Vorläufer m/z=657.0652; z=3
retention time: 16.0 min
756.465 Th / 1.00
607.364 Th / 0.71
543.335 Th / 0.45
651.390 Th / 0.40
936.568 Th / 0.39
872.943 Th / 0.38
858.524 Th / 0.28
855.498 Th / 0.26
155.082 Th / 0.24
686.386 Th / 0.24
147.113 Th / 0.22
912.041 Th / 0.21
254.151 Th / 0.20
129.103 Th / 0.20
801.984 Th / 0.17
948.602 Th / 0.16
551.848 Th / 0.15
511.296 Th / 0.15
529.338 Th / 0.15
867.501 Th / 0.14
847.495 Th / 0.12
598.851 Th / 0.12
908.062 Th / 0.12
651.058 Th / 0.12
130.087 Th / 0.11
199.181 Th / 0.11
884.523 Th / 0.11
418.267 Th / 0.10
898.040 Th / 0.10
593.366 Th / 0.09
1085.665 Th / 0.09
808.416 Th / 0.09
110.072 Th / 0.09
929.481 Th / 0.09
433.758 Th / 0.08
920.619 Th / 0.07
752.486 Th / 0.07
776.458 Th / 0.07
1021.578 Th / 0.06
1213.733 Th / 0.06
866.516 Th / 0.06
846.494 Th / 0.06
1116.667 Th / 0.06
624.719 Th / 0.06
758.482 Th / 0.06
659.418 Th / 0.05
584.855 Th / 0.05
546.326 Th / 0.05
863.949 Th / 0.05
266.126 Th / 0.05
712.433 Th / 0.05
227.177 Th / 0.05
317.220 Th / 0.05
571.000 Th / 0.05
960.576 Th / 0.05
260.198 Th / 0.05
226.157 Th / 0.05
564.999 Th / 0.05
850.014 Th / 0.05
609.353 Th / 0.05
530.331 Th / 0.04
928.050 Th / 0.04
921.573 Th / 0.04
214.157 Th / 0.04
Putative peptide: PGVITRKPVHQPLQTGLK, 99%
Theoretical neutral mass: 1968.1633 Da
Precursor mass error: +5.3 ppm
Matched intensity: 76%
Bond coverage: 14 of 17
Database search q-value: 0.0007
Measured neutral mass: 1968.174 Da
Cleavage: one end was not made by the enzyme
Residues the ladder does not order: T5-K7, P8-V9
Interpreted peaks: {"147.113": "y1", "260.198": "y2", "317.220": "y3", "418.267": "y4", "546.326": "y5", "659.418": "y6", "756.465": "y7", "884.523": "y8", "1021.578": "y9", "511.296": "y9++", "609.353": "y11++", "801.984": "y14++", "858.524": "y15++", "908.062": "y16++", "936.568": "y17++", "155.082": "b2", "254.151": "b3", "752.486": "b7", "948.602": "b9", "1085.665": "b10", "543.335": "b10++", "1213.733": "b11", "607.364": "b11++", "712.433": "b13++", "776.458": "b14++", "855.498": "b16++", "912.041": "b17++", "129.103": "y1-H2O", "130.087": "y1-NH3", "866.516": "y8-H2O", "867.501": "y8-NH3", "433.758": "y8-H2O++", "850.014": "y15-NH3++", "928.050": "y17-NH3++", "598.851": "b11-NH3++", "846.494": "b16-H2O++", "226.157": "a3", "651.058": "precursor-H2O+++", "651.390": "precursor-NH3+++", "266.126": "internal-HQ", "110.072": "imm. H"}

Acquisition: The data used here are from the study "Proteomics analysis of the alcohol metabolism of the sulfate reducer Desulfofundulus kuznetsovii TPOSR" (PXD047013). Origin (species): Desulfofundulus sp. TPOSR. Conditions of this sample: strain: TPOSR (DSM 110707); genome: GCF_011393055.1; material: cells; treatment: lactate (20 mM) as electron donor; time: mid-exponential phase. The sample was digested using trypsin. The measurements used Orbitrap Exploris 480 as the mass spectrometer and HCD for fragmentation.